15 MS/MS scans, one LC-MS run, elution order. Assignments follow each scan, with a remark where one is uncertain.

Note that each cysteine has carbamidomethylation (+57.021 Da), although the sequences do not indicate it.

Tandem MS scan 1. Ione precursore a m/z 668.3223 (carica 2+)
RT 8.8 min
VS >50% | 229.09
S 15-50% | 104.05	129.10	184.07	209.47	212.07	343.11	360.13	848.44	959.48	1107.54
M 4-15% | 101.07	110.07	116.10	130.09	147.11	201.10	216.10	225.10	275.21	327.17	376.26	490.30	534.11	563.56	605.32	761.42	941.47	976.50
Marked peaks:
| m/z | ion |
|---|---|
| 147.11 | y(1) |
| 275.21 | y(2) |
| 376.26 | y(3) |
| 490.30 | y(4) |
| 605.32 | y(5) |
| 761.42 | y(7) |
| 848.44 | y(8) |
| 976.50 | y(9) |
| 1107.54 | y(10) |
| 229.09 | b(2) |
| 360.13 | b(3) |
| 129.10 | y(1)-18 |
| 130.09 | y(1)-17 |
| 959.48 | y(9)-17 |
| 212.07 | b(2)-17 |
| 343.11 | b(3)-17 |
| 201.10 | a(2) |
| 216.10 | int(QS) |
| 101.07 | imm Q |
| 104.05 | imm M |
Peptide: NNMQSGVN(deam)NTKK 90% / NNMQSGVNN(deam)TKK 10%
Too few site-determining ions to place the modification firmly.
Organism: Felis catus

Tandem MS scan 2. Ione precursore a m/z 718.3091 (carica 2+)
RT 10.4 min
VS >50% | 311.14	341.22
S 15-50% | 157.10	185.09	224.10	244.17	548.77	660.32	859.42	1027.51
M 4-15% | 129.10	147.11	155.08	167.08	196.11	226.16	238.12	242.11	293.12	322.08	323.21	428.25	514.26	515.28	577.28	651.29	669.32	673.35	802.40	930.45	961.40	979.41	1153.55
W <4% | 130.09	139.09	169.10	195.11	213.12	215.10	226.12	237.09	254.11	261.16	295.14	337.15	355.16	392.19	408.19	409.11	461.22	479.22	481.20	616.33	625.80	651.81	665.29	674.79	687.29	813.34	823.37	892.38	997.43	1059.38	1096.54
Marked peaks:
| m/z | ion |
|---|---|
| 147.11 | y(1) |
| 244.17 | y(2) |
| 341.22 | y(3) |
| 428.25 | y(4) |
| 515.28 | y(5) |
| 616.33 | y(6) |
| 673.35 | y(7) |
| 802.40 | y(8) |
| 859.42 | y(9) |
| 930.45 | y(10) |
| 1027.51 | y(11) |
| 514.26 | y(11)(2+) |
| 674.79 | y(14)(2+) |
| 185.09 | b(2) |
| 242.11 | b(3) |
| 409.11 | b(4) |
| 129.10 | y(1)-18 |
| 130.09 | y(1)-17 |
| 226.16 | y(2)-18 |
| 323.21 | y(3)-18 |
| 1096.54 | y(12)-98 |
| 548.77 | y(12)-98(2+) |
| 1153.55 | y(13)-98 |
| 577.28 | y(13)-98(2+) |
| 625.80 | y(14)-98(2+) |
| 167.08 | b(2)-18 |
| 224.10 | b(3)-18 |
| 311.14 | b(4)-98 |
| 408.19 | b(5)-98 |
| 479.22 | b(6)-98 |
| 665.29 | b(8)-98 |
| 997.43 | b(12)-98 |
| 157.10 | a(2) |
| 669.32 | parent-98(2+) |
| 155.08 | int(PG) |
| 169.10 | int(PA) |
| 195.11 | int(PP) |
| 226.12 | int(PAG) |
| 322.08 | int(PGS(ph)) |
| 355.16 | int(PAGE) |
Peptide: SPGS(ph)PAGEGTSSPPK 98%
Organism: Felis catus

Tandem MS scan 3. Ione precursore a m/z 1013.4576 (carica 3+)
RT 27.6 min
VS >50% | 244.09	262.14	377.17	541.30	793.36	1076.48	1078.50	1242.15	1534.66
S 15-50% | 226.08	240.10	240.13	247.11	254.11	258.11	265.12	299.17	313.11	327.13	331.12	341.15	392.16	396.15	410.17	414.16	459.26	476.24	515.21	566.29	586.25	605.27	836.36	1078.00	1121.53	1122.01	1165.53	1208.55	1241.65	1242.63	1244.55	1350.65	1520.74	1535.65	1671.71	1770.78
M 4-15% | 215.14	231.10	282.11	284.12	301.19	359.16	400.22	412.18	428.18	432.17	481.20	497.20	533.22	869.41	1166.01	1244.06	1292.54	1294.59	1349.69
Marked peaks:
| m/z | ion |
|---|---|
| 262.14 | y(2) |
| 377.17 | y(3) |
| 476.24 | y(4) |
| 605.27 | y(5) |
| 793.36 | y(7) |
| 1076.48 | y(10) |
| 1292.54 | y(12) |
| 1534.66 | y(15) |
| 1671.71 | y(16) |
| 836.36 | y(16)(2+) |
| 1770.78 | y(17) |
| 1078.00 | y(21)(2+) |
| 1208.55 | y(24)(2+) |
| 1244.06 | y(25)(2+) |
| 1294.59 | y(26)(2+) |
| 359.16 | y(3)-18 |
| 481.20 | y(9)-18(2+) |
| 244.09 | b(3)-18 |
| 331.12 | b(4)-18 |
| 432.17 | b(5)-18 |
| 533.22 | b(6)-18 |
| 231.10 | int(TE) |
| 284.12 | int(PAD) |
| 428.18 | int(NSEP) |
| 1078.50 | y(21)(2+) M+1 |
Peptide: SSSSTTASSSPSTVVHGANSEPADSTEVDDK isolated at M+1 99%
Organism: Felis catus

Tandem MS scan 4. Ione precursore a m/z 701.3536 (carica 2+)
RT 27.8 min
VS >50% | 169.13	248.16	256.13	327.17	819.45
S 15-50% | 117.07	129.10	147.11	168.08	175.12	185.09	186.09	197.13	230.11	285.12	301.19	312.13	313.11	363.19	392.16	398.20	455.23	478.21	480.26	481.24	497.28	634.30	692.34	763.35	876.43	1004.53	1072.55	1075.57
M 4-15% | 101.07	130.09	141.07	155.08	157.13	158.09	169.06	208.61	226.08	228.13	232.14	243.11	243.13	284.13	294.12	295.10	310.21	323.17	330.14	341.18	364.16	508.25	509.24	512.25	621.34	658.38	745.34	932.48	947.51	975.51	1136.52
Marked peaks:
| m/z | ion |
|---|---|
| 147.11 | y(1) |
| 248.16 | y(2) |
| 363.19 | y(3) |
| 478.21 | y(4) |
| 634.30 | y(6) |
| 763.35 | y(7) |
| 876.43 | y(8) |
| 1072.55 | y(10) |
| 186.09 | b(2) |
| 243.11 | b(3) |
| 330.14 | b(4) |
| 129.10 | y(1)-18 |
| 130.09 | y(1)-17 |
| 745.34 | y(7)-18 |
| 168.08 | b(2)-18 |
| 169.06 | b(2)-17 |
| 226.08 | b(3)-17 |
| 312.13 | b(4)-18 |
| 313.11 | b(4)-17 |
| 508.25 | b(6)-18 |
| 509.24 | b(6)-17 |
| 621.34 | b(7)-18 |
| 1136.52 | b(12)-18 |
| 101.07 | a(1) |
| 158.09 | a(2) |
| 692.34 | parent-18(2+) |
| 310.21 | int(PVI) |
| 341.18 | int(GSPV) |
Peptide: QGGSPVIEGVDDTK 99%
Organism: Felis catus

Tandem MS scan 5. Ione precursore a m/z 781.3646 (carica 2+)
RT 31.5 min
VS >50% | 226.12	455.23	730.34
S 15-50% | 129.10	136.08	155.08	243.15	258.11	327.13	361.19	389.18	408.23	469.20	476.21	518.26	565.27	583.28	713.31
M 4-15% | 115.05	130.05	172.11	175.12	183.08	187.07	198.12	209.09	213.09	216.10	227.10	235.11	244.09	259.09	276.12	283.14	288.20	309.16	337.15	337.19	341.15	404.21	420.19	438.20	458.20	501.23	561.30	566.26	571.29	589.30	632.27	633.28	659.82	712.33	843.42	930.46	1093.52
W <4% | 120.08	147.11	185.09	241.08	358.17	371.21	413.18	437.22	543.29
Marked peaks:
| m/z | ion |
|---|---|
| 276.12 | y(2) |
| 404.21 | y(3) |
| 518.26 | y(4) |
| 633.28 | y(5) |
| 730.34 | y(6) |
| 843.42 | y(7) |
| 930.46 | y(8) |
| 1093.52 | y(9) |
| 659.82 | y(12)(2+) |
| 115.05 | b(2) |
| 244.09 | b(3) |
| 341.15 | b(4) |
| 469.20 | b(6) |
| 632.27 | b(7) |
| 130.05 | y(1)-18 |
| 258.11 | y(2)-18 |
| 259.09 | y(2)-17 |
| 501.23 | y(4)-17 |
| 712.33 | y(6)-18 |
| 713.31 | y(6)-17 |
| 216.10 | a(3) |
| 226.12 | int(PGA) |
| 327.13 | int(PDN) |
| 358.17 | int(DNK) |
| 371.21 | int(NKQ) |
| 389.18 | int(PGAY) |
| 455.23 | int(PDNK) |
| 476.21 | int(PGAYS) |
| 583.28 | int(PDNKQ) |
| 589.30 | int(PGAYSI) |
| 136.08 | imm Y |
Peptide: GGEPGAYSIPDNKQE 99%
Organism: Felis catus; Peptide ends: one end was not made by the enzyme

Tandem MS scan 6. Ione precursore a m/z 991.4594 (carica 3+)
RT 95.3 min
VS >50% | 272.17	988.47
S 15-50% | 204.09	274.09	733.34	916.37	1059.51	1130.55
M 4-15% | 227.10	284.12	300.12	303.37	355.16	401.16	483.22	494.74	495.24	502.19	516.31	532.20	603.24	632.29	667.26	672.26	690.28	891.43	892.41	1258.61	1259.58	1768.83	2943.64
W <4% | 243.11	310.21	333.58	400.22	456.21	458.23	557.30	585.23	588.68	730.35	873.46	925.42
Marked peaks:
| m/z | ion |
|---|---|
| 272.17 | y(2) |
| 458.23 | y(4) |
| 632.29 | y(6) |
| 733.34 | y(7) |
| 891.43 | y(9) |
| 988.47 | y(10) |
| 494.74 | y(10)(2+) |
| 1059.51 | y(11) |
| 1130.55 | y(12) |
| 1258.61 | y(13) |
| 401.16 | b(4) |
| 532.20 | b(5) |
| 603.24 | b(6) |
| 690.28 | b(7) |
| 916.37 | b(9) |
| 585.23 | b(6)-18 |
| 672.26 | b(7)-18 |
| 227.10 | int(PE) |
| 243.11 | int(QN) |
| 284.12 | int(PEG) |
| 300.12 | int(PSD) |
| 355.16 | int(PEGA) |
| 400.22 | int(SLQA) |
| 483.22 | int(PEGAQ) |
| 502.19 | int(PSDMA) |
| 495.24 | y(10)(2+) M+1 |
Peptide: TPSDMASPEPEGAQNSLQAAPSATSSGEPR isolated at M+2 65% / TPSDMASPEPEGAQNSLQ(deam)AAPSATSSGEPR isolated at M+1 20% / TPSDMASPEPEGAQN(deam)SLQAAPSATSSGEPR isolated at M+1 5%
The extra dalton could be deamidation or an isotope peak.
Organism: Felis catus

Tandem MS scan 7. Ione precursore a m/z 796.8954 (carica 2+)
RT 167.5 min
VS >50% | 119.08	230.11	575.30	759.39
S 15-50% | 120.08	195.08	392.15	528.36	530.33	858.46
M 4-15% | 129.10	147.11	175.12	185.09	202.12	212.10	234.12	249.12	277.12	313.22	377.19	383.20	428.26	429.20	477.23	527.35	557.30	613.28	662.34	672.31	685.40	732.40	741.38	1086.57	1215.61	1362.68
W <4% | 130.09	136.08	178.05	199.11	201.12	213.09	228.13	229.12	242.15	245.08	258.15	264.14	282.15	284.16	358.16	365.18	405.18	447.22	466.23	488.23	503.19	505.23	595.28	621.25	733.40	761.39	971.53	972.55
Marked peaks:
| m/z | ion |
|---|---|
| 147.11 | y(1) |
| 575.30 | y(5) |
| 662.34 | y(6) |
| 759.39 | y(7) |
| 858.46 | y(8) |
| 971.53 | y(9) |
| 1086.57 | y(10) |
| 1362.68 | y(12) |
| 230.11 | b(2) |
| 621.25 | b(5) |
| 129.10 | y(1)-18 |
| 130.09 | y(1)-17 |
| 258.15 | y(2)-18 |
| 557.30 | y(5)-18 |
| 741.38 | y(7)-18 |
| 212.10 | b(2)-18 |
| 213.09 | b(2)-17 |
| 202.12 | a(2) |
| 185.09 | int(PS) |
| 199.11 | int(PT) |
| 201.12 | int(DL-28) |
| 229.12 | int(DL) |
| 245.08 | int(ED) |
| 249.12 | int(FE-28) |
| 264.14 | int(PSP-18) |
| 277.12 | int(FE) |
| 282.15 | int(PSP) |
| 284.16 | int(VPS) |
| 358.16 | int(EDL) |
| 383.20 | int(PSPT) |
| 392.15 | int(FED) |
| 405.18 | int(QFE) |
| 429.20 | int(PTTE) |
| 505.23 | int(FEDL) |
| 120.08 | imm F |
Peptide: TQFEDLVPSPTTEK isolated at M+1 99%
Organism: Felis catus

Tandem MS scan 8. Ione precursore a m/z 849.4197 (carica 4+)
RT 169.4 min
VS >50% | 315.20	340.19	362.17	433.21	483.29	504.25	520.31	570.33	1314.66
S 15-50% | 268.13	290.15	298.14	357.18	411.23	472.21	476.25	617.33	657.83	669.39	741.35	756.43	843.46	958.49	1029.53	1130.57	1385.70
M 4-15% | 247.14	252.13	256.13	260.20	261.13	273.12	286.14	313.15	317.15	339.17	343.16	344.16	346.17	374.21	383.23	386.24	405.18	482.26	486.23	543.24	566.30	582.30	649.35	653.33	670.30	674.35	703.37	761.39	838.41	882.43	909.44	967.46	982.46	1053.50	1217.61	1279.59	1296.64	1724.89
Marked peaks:
| m/z | ion |
|---|---|
| 315.20 | y(3) |
| 386.24 | y(4) |
| 483.29 | y(5) |
| 570.33 | y(6) |
| 669.39 | y(7) |
| 756.43 | y(8) |
| 843.46 | y(9) |
| 958.49 | y(10) |
| 1029.53 | y(11) |
| 1130.57 | y(12) |
| 1217.61 | y(13) |
| 1314.66 | y(14) |
| 657.83 | y(14)(2+) |
| 1385.70 | y(15) |
| 1724.89 | y(18) |
| 362.17 | b(3) |
| 433.21 | b(4) |
| 504.25 | b(5) |
| 617.33 | b(6) |
| 674.35 | b(7) |
| 761.39 | b(8) |
| 1296.64 | y(14)-18 |
| 344.16 | b(3)-18 |
| 486.23 | b(5)-18 |
| 476.25 | a(5) |
| 247.14 | int(VF) |
| 256.13 | int(SPA) |
| 268.13 | int(PST-18) |
| 273.12 | int(SGQ) |
| 286.14 | int(PST) |
| 290.15 | int(FAA) |
| 298.14 | int(APE) |
| 313.15 | int(GSPA) |
| 340.19 | int(PEL) |
| 357.18 | int(APST) |
| 411.23 | int(APEL) |
| 472.21 | int(PSTAD) |
Peptide: DVFAALGSPAPTAGASGQAPELAPSTADSSVSPAPAK isolated at M+1 70% / DVFAALGSPAPTAGASGQ(deam)APELAPSTADSSVSPAPAK 30%
The extra dalton could be deamidation or an isotope peak.
Organism: Felis catus

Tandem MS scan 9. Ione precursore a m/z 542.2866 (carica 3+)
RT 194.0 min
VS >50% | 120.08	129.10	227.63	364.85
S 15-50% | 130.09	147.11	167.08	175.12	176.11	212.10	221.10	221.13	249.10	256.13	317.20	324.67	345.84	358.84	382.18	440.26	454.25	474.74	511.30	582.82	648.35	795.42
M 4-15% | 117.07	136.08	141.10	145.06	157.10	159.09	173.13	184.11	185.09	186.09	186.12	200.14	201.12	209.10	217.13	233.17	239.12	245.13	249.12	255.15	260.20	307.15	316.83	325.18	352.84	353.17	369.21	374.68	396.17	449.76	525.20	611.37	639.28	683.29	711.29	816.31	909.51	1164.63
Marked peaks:
| m/z | ion |
|---|---|
| 175.12 | y(1) |
| 440.26 | y(4) |
| 511.30 | y(5) |
| 795.42 | y(7) |
| 249.12 | b(2) |
| 255.15 | y(2)-17 |
| 221.13 | a(2) |
| 256.13 | int(PSA) |
| 369.21 | int(PSAI) |
| 120.08 | imm F |
Peptide: FTPNPSAIFHAPAPR isolated at M+2 65% / FTPN(deam)PSAIFHAPAPR isolated at M+1 20%
The extra dalton could be deamidation or an isotope peak.
Organism: Felis catus

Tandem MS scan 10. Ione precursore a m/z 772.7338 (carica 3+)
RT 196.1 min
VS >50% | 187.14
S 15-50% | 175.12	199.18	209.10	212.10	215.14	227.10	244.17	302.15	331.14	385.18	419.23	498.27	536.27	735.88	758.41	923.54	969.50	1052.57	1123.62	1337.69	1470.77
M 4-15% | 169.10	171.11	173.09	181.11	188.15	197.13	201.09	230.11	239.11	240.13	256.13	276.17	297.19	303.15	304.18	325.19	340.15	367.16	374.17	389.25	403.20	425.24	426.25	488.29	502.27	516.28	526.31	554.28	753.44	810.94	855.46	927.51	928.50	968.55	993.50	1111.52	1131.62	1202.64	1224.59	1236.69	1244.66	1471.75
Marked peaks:
| m/z | ion |
|---|---|
| 419.23 | y(5) |
| 758.41 | y(8) |
| 969.50 | y(10) |
| 1244.66 | y(12) |
| 1470.77 | y(14) |
| 735.88 | y(14)(2+) |
| 993.50 | y(19)(2+) |
| 171.11 | b(2) |
| 331.14 | b(3) |
| 173.09 | y(4)-17(2+) |
| 303.15 | a(3) |
| 302.15 | int(PGF) |
| 325.19 | int(NPL) |
| 374.17 | int(PEF) |
| 403.20 | int(PGFT) |
| 502.27 | int(PEFK) |
| 516.28 | int(PGFTL) |
Peptide: LGCPGFTLPEFKPNPLEGGASK 90%
Organism: Felis catus

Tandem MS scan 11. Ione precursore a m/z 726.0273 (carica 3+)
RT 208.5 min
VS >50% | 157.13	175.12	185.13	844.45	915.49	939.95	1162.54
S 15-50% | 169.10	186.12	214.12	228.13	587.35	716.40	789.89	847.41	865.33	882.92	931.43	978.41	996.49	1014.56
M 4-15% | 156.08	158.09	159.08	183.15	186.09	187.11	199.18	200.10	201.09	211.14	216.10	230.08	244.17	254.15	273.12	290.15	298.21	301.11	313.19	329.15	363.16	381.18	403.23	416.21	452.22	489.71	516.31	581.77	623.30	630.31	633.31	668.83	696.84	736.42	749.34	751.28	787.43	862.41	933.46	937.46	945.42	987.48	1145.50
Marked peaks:
| m/z | ion |
|---|---|
| 175.12 | y(1) |
| 290.15 | y(2) |
| 403.23 | y(3) |
| 516.31 | y(4) |
| 587.35 | y(5) |
| 716.40 | y(6) |
| 787.43 | y(7) |
| 844.45 | y(8) |
| 915.49 | y(9) |
| 1014.56 | y(10) |
| 789.89 | y(15)(2+) |
| 847.41 | y(16)(2+) |
| 882.92 | y(17)(2+) |
| 939.95 | y(18)(2+) |
| 996.49 | y(19)(2+) |
| 185.13 | b(2) |
| 298.21 | b(3) |
| 933.46 | b(9) |
| 1162.54 | b(11) |
| 158.09 | y(1)-17 |
| 273.12 | y(2)-17 |
| 931.43 | y(18)-17(2+) |
| 987.48 | y(19)-18(2+) |
| 1145.50 | b(11)-17 |
| 157.13 | a(2) |
| 186.09 | int(NA) |
| 200.10 | int(AGA) |
| 201.09 | int(AE) |
| 228.13 | int(IN) |
| 230.08 | int(ND) |
| 301.11 | int(NAD) |
| 329.15 | int(NDV) |
Peptide: ALINADELANDVAGAEALLDR and a sodium ion in place of a proton (+21.982 Da), position not fixed by the fragments 90%
Organism: Felis catus

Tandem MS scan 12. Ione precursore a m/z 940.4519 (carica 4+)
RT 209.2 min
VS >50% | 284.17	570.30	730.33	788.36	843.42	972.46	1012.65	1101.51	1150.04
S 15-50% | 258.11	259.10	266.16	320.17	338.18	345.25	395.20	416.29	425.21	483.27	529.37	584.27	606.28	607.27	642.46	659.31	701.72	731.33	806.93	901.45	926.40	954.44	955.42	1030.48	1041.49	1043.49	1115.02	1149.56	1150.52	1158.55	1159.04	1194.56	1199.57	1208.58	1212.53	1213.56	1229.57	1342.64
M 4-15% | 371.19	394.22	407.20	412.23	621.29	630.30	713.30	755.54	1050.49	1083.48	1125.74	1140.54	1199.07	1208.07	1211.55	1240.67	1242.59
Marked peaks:
| m/z | ion |
|---|---|
| 284.17 | y(2) |
| 412.23 | y(3) |
| 483.27 | y(4) |
| 570.30 | y(5) |
| 730.33 | y(6) |
| 843.42 | y(7) |
| 972.46 | y(8) |
| 1101.51 | y(9) |
| 1229.57 | y(10) |
| 1342.64 | y(11) |
| 621.29 | y(16)(3+) |
| 1043.49 | y(18)(2+) |
| 1140.54 | y(30)(3+) |
| 338.18 | b(3) |
| 425.21 | b(4) |
| 659.31 | b(6) |
| 788.36 | b(7) |
| 901.45 | b(8) |
| 1030.48 | b(9) |
| 1158.55 | b(10) |
| 630.30 | b(11)(2+) |
| 1041.49 | b(19)(2+) |
| 1115.02 | b(20)(2+) |
| 1208.07 | b(22)(2+) |
| 266.16 | y(2)-18 |
| 394.22 | y(3)-18 |
| 395.20 | y(3)-17 |
| 713.30 | y(6)-17 |
| 954.44 | y(8)-18 |
| 955.42 | y(8)-17 |
| 1083.48 | y(9)-18 |
| 1211.55 | y(10)-18 |
| 1212.53 | y(10)-17 |
| 606.28 | y(10)-18(2+) |
| 320.17 | b(3)-18 |
| 407.20 | b(4)-18 |
| 1149.56 | b(21)-18(2+) |
| 1150.04 | b(21)-17(2+) |
| 1199.07 | b(22)-18(2+) |
| 1199.57 | b(22)-17(2+) |
| 258.11 | int(EQ) |
| 371.19 | int(IEQ) |
Peptide: ISHSYAEIEQTIALDHSEGFSVLQEELCSAQHK isolated at M+2 99%
Organism: Felis catus

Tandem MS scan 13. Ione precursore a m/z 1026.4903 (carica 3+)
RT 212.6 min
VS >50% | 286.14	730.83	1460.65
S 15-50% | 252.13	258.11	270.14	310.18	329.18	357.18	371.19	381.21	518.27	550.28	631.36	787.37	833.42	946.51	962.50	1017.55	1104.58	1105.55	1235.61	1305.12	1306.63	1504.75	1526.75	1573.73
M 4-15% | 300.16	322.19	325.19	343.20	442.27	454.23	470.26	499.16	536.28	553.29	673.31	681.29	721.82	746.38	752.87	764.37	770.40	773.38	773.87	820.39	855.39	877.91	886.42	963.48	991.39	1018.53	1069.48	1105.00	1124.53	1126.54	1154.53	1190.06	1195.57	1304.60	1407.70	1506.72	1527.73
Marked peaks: none made
Peptide: not identified

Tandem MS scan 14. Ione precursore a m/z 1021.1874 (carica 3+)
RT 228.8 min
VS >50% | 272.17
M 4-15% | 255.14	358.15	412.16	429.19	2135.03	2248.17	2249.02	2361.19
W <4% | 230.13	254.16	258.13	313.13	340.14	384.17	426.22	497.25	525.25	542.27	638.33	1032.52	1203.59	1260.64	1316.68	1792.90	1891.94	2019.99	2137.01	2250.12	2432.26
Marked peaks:
| m/z | ion |
|---|---|
| 272.17 | y(2) |
| 1032.52 | y(18)(2+) |
| 1203.59 | y(21)(2+) |
| 1316.68 | y(23)(2+) |
| 358.15 | b(3) |
| 429.19 | b(4) |
| 542.27 | b(5) |
| 254.16 | y(2)-18 |
| 255.14 | y(2)-17 |
| 340.14 | b(3)-18 |
| 412.16 | b(4)-17 |
| 525.25 | b(5)-17 |
| 638.33 | b(6)-17 |
| 2248.17 | b(20)-18 |
| 230.13 | int(WA-28) |
| 258.13 | int(WA) |
Peptide: GNWALLDQVAALTWVRDNIEFFGGDPR isolated at M+1 60%

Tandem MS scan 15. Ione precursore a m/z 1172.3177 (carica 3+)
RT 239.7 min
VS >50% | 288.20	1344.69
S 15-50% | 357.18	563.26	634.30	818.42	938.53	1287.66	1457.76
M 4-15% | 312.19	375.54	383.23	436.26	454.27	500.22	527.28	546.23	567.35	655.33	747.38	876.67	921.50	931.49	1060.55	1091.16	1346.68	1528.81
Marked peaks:
| m/z | ion |
|---|---|
| 288.20 | y(2) |
| 563.26 | y(4) |
| 634.30 | y(5) |
| 747.38 | y(6) |
| 818.42 | y(7) |
| 931.49 | y(8) |
| 1060.55 | y(9) |
| 1287.66 | y(12) |
| 1344.69 | y(13) |
| 1457.76 | y(14) |
| 1528.81 | y(15) |
| 527.28 | b(5) |
| 938.53 | b(9) |
| 546.23 | y(4)-17 |
| 921.50 | b(9)-17 |
| 312.19 | int(PTI) |
| 357.18 | int(INE) |
| 383.23 | int(PTIA) |
| 454.27 | int(PTIAA) |
| 567.35 | int(PTIAAI) |
Peptide: AVINEIANLPVPTIAAIDGLALGGGLELALACDIR isolated at M+1 90%
Organism: Felis catus

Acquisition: The biological source of the sample is Felis catus. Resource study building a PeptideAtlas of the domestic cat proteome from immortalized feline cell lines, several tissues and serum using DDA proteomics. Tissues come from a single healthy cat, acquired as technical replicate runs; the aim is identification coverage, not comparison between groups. Conditions of this sample: material: brain tissue; health: healthy. The protease used was trypsin. Run on Q Exactive HF, fragmented with HCD.